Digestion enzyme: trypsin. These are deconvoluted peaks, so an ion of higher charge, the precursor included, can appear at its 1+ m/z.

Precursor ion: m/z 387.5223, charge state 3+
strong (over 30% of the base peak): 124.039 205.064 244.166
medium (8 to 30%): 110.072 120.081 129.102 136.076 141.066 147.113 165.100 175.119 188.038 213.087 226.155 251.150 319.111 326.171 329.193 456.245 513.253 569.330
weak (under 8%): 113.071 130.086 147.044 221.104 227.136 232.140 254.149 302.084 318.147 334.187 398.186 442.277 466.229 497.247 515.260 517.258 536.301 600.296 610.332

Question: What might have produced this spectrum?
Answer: LHM[+15.9949]FTEGPGR
Certainty: very high
Also possible: none close

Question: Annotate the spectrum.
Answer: 110.072 imm H, 120.081 imm F, 165.100 y3(2+), 175.119 y1, 232.140 y2, 251.150 b2, 329.193 y3, 334.187 b3-CH4SO, 398.186 b3, 497.247 y5-H2O, 515.260 y5